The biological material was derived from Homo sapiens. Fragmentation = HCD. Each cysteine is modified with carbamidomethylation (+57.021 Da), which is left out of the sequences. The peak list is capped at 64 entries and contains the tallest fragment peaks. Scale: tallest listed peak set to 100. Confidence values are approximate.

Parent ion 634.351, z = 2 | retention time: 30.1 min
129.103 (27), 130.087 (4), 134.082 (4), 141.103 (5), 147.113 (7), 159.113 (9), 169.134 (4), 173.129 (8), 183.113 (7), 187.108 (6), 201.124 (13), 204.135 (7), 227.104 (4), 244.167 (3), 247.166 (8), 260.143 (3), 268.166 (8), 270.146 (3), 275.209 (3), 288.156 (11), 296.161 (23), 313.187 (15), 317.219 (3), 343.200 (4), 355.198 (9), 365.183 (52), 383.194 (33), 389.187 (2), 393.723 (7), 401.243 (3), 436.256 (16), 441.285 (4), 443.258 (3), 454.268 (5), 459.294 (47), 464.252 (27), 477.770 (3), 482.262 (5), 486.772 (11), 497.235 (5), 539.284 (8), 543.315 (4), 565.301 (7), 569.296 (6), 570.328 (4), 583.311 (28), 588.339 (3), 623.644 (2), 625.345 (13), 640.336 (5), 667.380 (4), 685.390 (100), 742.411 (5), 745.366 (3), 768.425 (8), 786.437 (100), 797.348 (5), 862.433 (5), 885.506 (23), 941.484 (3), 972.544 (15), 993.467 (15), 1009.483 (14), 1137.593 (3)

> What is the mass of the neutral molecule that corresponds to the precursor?
Result 1266.687 Da; calc: (m/z − 1.00728) × 2.

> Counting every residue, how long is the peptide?
A total of 12 residues.

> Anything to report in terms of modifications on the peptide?
Yes, the peptide carries cyclisation to pyroglutamate on the N-terminus.

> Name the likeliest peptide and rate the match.
[Gln->pyro-Glu]-QALSVTPEPSKK - very strong

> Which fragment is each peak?
129.103,y1-H2O
130.087,y1-NH3
147.113,y1
159.113,int SV-CO
173.129,int LS-CO
183.113,int LS-H2O
187.108,int SV
201.124,int LS
227.104,int PE
268.166,a3
270.146,int SVT-H2O
275.209,y2
288.156,int SVT
296.161,b3
313.187,int PSK
343.200,y6++
355.198,a4
365.183,b4-H2O
383.194,b4
393.723,y7++
401.243,int LSVT
441.285,y4-H2O
443.258,y8++
454.268,a5
459.294,y4
464.252,b5-H2O
477.770,y9-H2O++
482.262,b5
486.772,y9++
539.284,int PEPSK
543.315,y10++
565.301,b6-H2O
570.328,y5-H2O
583.311,b6
588.339,y5
625.345,precursor-H2O++
667.380,y6-H2O
685.390,y6
768.425,y7-H2O
786.437,y7
885.506,y8
972.544,y9

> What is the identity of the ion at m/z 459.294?
The peak at m/z 459.294 is assigned to y4, which represents the last 4 residues (PSKK), charge 1+.

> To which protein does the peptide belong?
Cobalamin binding intrinsic factor (CBLIF, P27352), residues 231 to 242.

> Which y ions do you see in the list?
y1, y2, y4, y5, y6, y7, y8, y9 and y10.